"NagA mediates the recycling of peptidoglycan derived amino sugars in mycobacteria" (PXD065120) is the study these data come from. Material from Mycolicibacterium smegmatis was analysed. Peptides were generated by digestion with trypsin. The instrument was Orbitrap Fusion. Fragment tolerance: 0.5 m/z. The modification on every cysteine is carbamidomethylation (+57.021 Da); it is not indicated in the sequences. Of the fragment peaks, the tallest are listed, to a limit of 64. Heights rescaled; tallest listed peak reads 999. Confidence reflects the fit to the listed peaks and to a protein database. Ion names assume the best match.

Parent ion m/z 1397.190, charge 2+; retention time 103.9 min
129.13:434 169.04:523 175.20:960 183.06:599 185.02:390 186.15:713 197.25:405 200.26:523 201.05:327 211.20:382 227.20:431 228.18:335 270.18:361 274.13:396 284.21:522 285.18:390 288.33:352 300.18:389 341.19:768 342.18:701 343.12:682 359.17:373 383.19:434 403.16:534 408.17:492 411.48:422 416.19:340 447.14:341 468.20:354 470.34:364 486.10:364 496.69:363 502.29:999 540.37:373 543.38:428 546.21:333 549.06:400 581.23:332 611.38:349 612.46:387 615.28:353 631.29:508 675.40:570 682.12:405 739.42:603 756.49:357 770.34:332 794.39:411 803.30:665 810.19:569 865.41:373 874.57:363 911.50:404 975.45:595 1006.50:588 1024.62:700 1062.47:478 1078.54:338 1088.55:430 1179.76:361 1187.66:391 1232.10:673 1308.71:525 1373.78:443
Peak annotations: 169.04 b2-NH3 | 175.20 y1 | 186.15 b2 | 540.37 b6 | 675.40 y6 | 770.34 b8 | 803.30 y8 | 874.57 y9 | 975.45 y10 | 1062.47 b10 | 1088.55 y11 | 1187.66 y12
Matches:
  ANVPASMVEYVIM[Oxidation]GQVLTAGAGQM[Oxidation]PAR (98%)
Modified residues: oxidation on M13 and oxidation on M24; Molecular formula: C119H197N33O38S3; Calculated monoisotopic mass: 2792.3659 Da; Matched intensity: 21%; Backbone bonds with an ion: 11 of 26; Species: Mycolicibacterium smegmatis